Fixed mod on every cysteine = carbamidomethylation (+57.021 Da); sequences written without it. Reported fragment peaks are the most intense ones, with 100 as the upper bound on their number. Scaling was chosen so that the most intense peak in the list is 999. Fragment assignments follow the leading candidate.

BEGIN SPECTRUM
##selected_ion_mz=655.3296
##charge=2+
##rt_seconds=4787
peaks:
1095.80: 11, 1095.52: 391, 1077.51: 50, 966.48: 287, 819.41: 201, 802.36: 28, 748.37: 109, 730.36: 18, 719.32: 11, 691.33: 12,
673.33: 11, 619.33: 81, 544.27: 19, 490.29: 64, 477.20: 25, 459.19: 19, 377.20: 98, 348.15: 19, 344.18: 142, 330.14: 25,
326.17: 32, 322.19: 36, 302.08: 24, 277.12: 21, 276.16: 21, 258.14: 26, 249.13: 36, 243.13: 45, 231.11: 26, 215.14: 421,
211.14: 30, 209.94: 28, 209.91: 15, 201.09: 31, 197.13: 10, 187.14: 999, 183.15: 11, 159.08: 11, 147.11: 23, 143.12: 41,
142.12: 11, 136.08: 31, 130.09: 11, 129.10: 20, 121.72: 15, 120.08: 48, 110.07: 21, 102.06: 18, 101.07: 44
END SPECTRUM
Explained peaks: 102.06: immonium E; 120.08: immonium F; 129.10: y1-H2O; 130.09: y1-NH3; 147.11: y1; 187.14: a2; 197.13: b2-H2O; 201.09: internal-AE; 215.14: b2; 243.13: internal-LE; 249.13: internal-EF-CO; 258.14: y2-H2O; 276.16: y2; 277.12: internal-EF; 326.17: b3-H2O; 344.18: b3; 348.15: internal-EFA; 377.20: y3; 477.20: internal-EFAE; 490.29: y4; 619.33: y5; 691.33: b6; 730.36: y6-H2O; 748.37: y6; 802.36: b7-H2O; 819.41: y7; 966.48: y8; 1077.51: y9-H2O; 1095.52: y9
What it could be: {"TLEFAEELTEK": 0.99}
Modifications: none; Molecular formula: C58H92N12O22; Theoretical neutral mass: 1308.6449 Da; Precursor mass error: -0.2 ppm; Intensity explained: 88%; Bond coverage: 9 of 10; Measured neutral mass: 1308.645 Da; Stretches of unproven order: T1-L2

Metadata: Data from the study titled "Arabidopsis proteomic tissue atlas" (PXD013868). The sample is from Arabidopsis thaliana. Sample conditions: strain: Columbia-0; genotype: wild type. Proteolytic enzyme: trypsin. MS2 spectra: HCD, acquired on Q Exactive HF.